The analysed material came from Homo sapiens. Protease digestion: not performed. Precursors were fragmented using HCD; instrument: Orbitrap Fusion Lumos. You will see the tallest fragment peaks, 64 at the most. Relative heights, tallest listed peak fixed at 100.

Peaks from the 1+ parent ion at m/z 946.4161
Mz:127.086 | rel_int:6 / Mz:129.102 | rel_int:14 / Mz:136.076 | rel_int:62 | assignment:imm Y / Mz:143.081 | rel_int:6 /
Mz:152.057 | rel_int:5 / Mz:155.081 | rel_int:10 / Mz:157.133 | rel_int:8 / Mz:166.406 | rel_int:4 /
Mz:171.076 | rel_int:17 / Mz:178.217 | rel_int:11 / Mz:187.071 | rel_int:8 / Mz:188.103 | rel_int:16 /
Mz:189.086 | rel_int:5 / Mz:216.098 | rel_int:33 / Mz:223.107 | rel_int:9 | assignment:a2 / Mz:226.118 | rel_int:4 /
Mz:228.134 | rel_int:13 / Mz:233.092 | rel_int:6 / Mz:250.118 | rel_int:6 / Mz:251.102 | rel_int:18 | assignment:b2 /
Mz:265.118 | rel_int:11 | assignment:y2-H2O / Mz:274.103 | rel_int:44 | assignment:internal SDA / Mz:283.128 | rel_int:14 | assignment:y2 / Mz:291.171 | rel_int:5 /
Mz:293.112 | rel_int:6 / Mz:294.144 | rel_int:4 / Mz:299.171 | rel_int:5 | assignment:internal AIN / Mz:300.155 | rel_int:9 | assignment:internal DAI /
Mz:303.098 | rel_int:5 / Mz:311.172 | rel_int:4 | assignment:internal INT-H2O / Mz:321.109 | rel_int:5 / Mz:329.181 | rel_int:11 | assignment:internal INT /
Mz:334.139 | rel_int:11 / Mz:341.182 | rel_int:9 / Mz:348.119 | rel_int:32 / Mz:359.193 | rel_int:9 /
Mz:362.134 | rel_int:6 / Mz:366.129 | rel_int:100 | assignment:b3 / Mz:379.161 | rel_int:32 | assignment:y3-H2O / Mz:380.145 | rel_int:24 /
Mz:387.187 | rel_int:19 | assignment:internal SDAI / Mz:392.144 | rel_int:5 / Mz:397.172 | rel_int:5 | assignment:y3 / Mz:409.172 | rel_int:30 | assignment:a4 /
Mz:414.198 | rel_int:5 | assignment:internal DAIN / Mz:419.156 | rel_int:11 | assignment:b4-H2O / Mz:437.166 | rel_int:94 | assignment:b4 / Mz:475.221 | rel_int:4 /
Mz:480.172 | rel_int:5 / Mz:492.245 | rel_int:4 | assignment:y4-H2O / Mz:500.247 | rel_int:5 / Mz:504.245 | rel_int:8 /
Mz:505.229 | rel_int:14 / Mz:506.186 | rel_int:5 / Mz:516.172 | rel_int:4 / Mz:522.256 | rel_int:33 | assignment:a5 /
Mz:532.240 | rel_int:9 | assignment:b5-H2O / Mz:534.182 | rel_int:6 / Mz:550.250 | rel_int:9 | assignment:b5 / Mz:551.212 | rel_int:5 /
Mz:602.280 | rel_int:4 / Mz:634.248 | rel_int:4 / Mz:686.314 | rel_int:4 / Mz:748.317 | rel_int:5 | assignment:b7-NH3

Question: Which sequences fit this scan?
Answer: YSDAINTY
Reliability: confident, 99%
Competing matches: none

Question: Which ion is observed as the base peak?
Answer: Ion b3 is the peak at m/z 366.129: the first 3 residues (YSD), charge 1+.

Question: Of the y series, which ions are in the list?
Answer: y2 and y3.

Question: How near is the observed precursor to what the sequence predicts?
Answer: The mass error is +0.9 ppm, as the calculated m/z is 946.4153.